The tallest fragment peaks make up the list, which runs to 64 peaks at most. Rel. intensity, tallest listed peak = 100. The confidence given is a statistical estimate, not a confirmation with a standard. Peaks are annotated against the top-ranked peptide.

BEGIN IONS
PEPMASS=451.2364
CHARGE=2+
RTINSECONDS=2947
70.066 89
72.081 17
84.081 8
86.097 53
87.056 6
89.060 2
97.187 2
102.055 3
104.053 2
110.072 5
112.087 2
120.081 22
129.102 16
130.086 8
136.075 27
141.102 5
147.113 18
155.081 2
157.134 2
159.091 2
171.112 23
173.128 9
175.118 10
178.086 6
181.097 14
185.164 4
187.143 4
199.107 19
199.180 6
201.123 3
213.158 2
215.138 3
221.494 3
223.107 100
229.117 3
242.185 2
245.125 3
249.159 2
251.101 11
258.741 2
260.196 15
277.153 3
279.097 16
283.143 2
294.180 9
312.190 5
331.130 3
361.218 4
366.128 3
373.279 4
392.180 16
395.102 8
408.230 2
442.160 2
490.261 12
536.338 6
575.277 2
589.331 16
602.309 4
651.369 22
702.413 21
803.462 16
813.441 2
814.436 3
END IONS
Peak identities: y(1) +K at 147.113 | y(2) +L at 260.196 | y(3) +L at 373.279 | y(4) +Y at 536.338 | y(5) +D at 651.369 | y(6) +Y at 814.436 | b(2) +SY at 251.101 | b(3) +D at 366.128 | y(1)-H2O at 129.102 | y(1)-NH3 at 130.086 | y(2)-H2O at 242.185 | a(2) at 223.107 | int(DYL) at 392.180 | int(YDY) at 442.160 | immonium K-NH3 at 84.081 | immonium L/I at 86.097 | immonium Y at 136.075
Sequence: SYDYLLK - 0.99
Precursor error: -1.1 ppm
Share of listed intensity explained: 44%
Cleavages seen: 6 of 6
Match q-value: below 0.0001
From protein: Ras-related protein Rab-40C (RAB40C, Q96S21)
Residues: 10-16

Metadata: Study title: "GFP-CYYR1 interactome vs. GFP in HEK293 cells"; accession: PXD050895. The biological source of the sample is Homo sapiens. Conditions of this sample: strain: HEK293; material: cell lysate; extract: GFP-Trap affinity pull-down. Protein cleavage by trypsin. Instrument: Q Exactive HF-X, HCD.